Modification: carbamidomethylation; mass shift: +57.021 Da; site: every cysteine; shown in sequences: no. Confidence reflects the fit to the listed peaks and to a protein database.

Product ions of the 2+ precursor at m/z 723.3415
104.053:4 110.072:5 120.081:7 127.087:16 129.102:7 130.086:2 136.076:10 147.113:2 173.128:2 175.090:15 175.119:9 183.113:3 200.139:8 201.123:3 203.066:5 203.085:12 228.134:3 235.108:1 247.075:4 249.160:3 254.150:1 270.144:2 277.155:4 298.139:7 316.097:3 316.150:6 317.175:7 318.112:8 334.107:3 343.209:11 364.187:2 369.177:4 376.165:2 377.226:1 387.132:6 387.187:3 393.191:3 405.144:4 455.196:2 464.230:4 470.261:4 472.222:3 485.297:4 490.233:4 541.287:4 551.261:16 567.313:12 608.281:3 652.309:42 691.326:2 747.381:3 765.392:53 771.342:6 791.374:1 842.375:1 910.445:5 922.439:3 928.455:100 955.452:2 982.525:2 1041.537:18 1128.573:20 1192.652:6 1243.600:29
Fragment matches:
ion	m/z
y1	175.119
y3	393.191
y4	464.230
y5	551.261
y6	652.309
y7	765.392
y8	928.455
y9	1041.537
y10	1128.573
y11	1243.600
b2	203.085
b3	318.112
b4	405.144
y3-NH3	376.165
y7-H2O	747.381
y8-H2O	910.445
b4-H2O	387.132
a2	175.090
SL-CO internal	173.128
SL-H2O internal	183.113
SL internal	201.123
DS internal	203.066
MD internal	247.075
LY-CO internal	249.160
LY internal	277.155
DSL-H2O internal	298.139
MDS-H2O internal	316.097
DSL internal	316.150
MDS internal	334.107
SLY internal	364.187
Imm-M	104.053
Imm-Y	136.076
Proposed peptides:
1) AMDSLYLTSASMR | 99%
Modifications: none
Chemical formula: C60H100N16O21S2
Calculated mass: 1444.6690 Da
Matched intensity: 74%
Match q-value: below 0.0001
Source protein: DNA 3'-5' helicase (FUT82_11585, A0A0B7H1B7)
Protein positions: 644-656
Probable co-eluting peptide: NLFDQSASLPIAESKPPPEK (3+, m/z 723.38): y1 147.113, b2 228.134, y4 470.261, b4 490.233, y5 567.313, y9 982.525, y11 1192.652

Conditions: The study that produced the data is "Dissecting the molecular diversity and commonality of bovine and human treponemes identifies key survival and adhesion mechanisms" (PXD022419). The sample: organism: Treponema phagedenis; material: cell pellet. Digestion enzyme: trypsin. The spectra were recorded on Q Exactive.